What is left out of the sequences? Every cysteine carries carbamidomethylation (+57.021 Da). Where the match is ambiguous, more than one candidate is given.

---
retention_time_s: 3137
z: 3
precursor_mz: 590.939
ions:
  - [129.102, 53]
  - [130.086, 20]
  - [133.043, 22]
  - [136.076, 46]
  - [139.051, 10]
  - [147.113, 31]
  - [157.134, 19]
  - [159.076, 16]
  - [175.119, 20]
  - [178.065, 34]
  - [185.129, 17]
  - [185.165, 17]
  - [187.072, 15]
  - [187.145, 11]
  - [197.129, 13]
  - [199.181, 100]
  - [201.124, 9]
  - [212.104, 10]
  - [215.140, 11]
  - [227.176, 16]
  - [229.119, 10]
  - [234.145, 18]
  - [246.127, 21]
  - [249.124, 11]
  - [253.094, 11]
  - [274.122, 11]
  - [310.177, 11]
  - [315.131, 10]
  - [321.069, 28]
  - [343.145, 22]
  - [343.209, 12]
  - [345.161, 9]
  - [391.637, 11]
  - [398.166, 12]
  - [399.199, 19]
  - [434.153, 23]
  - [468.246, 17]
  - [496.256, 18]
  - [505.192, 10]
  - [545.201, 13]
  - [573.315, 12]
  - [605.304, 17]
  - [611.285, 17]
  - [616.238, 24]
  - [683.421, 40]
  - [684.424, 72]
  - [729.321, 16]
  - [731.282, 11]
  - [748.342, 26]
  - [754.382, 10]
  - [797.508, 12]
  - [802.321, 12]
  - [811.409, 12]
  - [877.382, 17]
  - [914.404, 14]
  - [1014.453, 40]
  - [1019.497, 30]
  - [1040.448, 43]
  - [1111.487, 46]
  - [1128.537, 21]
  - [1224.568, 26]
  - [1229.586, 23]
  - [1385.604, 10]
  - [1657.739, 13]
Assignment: LLCCLAYEHDWYK, 0.99
Modifications: only the fixed ones
Molecular formula: C81H115N19O22S2
Calculated monoisotopic mass: 1769.7905 Da
Explained intensity: 41%
Marked peaks: y1-H2O 129.102 | y1-NH3 130.086 | immonium C(cam) 133.043 | immonium Y 136.076 | y1 147.113 | a2 199.181 | b2 227.176 | y2 310.177 | internal CLA 345.161 | internal LCC 434.153 | y3 496.256 | internal CCLA 505.192 | internal YEHD 545.201 | y4 611.285 | y5 748.342 | y6 877.382 | y7 1040.448 | y8 1111.487 | y9 1224.568

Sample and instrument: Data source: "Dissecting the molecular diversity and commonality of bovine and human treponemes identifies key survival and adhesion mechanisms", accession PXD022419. Experimental condition: organism: Treponema phagedenis; material: cell pellet. Proteins were subjected to digestion with trypsin. Data were collected on Q Exactive.